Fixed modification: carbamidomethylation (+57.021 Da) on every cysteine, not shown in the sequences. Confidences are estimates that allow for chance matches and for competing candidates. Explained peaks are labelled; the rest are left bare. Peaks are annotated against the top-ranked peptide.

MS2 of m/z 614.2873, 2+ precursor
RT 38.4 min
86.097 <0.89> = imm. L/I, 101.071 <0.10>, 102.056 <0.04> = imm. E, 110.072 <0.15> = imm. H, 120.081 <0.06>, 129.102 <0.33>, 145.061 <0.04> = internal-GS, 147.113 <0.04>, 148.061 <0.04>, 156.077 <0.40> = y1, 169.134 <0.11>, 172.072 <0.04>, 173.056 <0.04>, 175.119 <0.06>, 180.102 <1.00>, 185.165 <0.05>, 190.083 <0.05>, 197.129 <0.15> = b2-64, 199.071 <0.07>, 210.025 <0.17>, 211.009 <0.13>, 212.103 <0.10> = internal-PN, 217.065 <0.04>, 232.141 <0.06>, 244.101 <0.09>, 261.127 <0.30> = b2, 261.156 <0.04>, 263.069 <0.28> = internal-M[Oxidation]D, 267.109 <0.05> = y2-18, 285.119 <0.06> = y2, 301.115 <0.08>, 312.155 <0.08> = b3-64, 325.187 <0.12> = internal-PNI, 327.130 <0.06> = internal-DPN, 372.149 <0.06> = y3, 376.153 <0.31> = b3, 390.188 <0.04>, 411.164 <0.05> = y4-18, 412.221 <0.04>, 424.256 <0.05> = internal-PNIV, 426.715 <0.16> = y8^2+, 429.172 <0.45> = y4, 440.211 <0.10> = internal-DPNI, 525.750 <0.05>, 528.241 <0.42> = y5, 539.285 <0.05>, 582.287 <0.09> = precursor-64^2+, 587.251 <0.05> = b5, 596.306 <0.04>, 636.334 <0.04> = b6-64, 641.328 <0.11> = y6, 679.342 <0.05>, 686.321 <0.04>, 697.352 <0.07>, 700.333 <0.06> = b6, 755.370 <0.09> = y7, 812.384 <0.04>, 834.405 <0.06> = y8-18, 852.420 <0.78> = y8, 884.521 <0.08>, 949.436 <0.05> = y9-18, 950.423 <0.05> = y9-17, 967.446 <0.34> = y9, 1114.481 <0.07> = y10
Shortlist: {"IM[Oxidation]DPNIVGSEH": "99%"}
Molecular formula: C51H82N14O19S
Mass error: -0.1 ppm
Bond coverage: 10 of 10
Organism: Homo sapiens
Precursor neutral mass: 1226.560 Da
Stretches of unproven order: none

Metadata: Sample: Homo sapiens. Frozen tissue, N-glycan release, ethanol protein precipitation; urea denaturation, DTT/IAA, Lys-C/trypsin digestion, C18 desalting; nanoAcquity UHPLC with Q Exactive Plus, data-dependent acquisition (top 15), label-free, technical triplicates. Conditions of this sample: material: lung tissue; clinical group: lung adenocarcinoma tumor; method: nanoLC-MS/MS, Q Exactive Plus, data-dependent, label-free. Method used for fragmentation: HCD.